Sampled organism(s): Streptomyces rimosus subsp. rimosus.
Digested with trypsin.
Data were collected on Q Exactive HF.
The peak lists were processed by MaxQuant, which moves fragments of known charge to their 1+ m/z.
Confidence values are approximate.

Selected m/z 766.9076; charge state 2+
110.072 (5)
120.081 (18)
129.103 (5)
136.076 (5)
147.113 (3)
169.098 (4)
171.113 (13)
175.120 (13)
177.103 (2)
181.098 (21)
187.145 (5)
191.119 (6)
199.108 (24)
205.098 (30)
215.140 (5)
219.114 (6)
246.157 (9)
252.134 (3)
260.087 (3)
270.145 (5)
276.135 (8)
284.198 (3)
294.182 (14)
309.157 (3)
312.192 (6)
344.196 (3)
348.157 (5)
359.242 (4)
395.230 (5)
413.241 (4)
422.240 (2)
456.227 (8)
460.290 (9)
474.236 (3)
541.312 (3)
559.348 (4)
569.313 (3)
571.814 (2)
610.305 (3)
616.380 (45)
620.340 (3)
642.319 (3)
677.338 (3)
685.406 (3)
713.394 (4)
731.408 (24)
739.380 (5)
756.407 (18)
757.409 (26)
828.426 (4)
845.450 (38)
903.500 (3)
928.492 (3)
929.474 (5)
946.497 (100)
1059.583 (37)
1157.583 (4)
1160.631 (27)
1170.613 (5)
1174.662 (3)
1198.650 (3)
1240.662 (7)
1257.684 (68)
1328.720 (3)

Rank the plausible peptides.
FGAPTITNDGVTIAR (near certain)

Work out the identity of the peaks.
120.081,imm. F
169.098,internal AP
171.113,internal PT-CO
175.120,y1
177.103,a2
181.098,internal PT-H2O
187.145,internal TI-CO
199.108,internal PT
205.098,b2
215.140,internal TI
246.157,y2
252.134,internal APT-H2O
270.145,internal APT
276.135,b3
294.182,internal PTI-H2O
312.192,internal PTI
359.242,y3
413.241,internal PTIT
456.227,b5-H2O
460.290,y4
474.236,b5
569.313,b6-H2O
571.814,y11-H2O^2
616.380,y6
620.340,y12-H2O^2
713.394,y7-H2O
731.408,y7
828.426,y8-NH3
845.450,y8
928.492,y9-H2O
929.474,y9-NH3
946.497,y9
1059.583,y10
1160.631,y11
1240.662,y12-NH3
1257.684,y12
1328.720,y13